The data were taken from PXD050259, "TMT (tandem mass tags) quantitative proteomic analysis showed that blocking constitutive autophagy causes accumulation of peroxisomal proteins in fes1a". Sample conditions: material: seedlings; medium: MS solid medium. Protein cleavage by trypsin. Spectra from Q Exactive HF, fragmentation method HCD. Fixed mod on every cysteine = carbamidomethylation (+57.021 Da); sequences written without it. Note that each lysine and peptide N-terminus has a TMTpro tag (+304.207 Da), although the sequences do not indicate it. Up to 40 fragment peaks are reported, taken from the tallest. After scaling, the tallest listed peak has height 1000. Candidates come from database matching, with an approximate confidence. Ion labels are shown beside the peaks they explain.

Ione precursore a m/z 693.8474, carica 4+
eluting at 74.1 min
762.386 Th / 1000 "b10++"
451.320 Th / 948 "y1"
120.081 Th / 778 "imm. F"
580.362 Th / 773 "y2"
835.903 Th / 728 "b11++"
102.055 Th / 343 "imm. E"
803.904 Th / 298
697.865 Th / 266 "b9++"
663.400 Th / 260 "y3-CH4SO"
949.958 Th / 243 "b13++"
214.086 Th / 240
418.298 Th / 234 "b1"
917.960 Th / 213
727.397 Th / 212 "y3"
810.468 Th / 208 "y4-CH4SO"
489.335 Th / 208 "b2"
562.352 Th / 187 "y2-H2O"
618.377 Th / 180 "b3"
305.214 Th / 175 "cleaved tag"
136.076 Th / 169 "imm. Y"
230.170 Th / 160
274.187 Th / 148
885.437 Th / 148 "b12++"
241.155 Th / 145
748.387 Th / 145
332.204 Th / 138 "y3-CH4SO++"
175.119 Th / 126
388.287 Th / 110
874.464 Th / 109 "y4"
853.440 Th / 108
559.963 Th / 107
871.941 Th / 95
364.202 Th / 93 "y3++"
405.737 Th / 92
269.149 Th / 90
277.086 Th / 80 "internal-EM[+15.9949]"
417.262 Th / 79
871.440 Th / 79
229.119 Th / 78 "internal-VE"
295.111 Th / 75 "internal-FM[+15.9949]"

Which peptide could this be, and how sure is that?
LAEQAERYEEM[+15.9949]VEFM[+15.9949]EK
P(correct): 99%
Could also be: -

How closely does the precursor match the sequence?
Expected m/z 693.8484; deviation -1.4 ppm.

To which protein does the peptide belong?
14-3-3-like protein GF14 nu (GRF7, Q96300), residues 14 to 30; the same sequence is also encoded elsewhere (other genes: 15).